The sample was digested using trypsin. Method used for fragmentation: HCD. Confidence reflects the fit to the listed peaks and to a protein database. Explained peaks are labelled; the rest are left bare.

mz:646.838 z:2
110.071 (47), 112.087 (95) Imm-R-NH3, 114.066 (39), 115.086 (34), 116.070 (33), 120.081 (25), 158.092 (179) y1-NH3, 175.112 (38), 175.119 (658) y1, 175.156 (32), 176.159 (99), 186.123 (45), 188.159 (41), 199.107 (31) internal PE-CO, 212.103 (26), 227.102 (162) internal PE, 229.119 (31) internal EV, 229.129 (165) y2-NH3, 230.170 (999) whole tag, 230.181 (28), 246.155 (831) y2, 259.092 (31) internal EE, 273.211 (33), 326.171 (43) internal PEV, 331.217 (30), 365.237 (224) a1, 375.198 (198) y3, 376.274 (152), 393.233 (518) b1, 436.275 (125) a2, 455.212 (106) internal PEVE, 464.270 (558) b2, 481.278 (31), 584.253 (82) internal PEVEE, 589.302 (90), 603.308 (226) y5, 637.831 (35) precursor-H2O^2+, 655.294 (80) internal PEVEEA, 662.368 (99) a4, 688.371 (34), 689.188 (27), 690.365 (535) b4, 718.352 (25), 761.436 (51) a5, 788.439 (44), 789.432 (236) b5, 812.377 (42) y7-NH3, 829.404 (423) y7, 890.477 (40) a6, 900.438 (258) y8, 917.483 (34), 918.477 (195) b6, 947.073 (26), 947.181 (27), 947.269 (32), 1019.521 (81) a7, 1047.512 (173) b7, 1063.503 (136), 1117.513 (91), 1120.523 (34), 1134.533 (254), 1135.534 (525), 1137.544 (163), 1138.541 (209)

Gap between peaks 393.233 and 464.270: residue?
The distance between the peaks is 71.037, which fits the residue mass of alanine (A), 71.037.

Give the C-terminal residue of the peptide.
Arginine (R)

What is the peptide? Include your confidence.
* (tmt)-YAPEVEEAR [0.99]

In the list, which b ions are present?
b1, b2, b4, b5, b6 and b7.

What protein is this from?
Phosducin domain-containing protein (CHLRE_06g291900v5, A0A2K3DQB1), residues 40 to 48.

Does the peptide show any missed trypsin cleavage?
There are none.

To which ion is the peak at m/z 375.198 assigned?
Peak at m/z 375.198, assigned y3: the last 3 residues (EAR), charge 1+.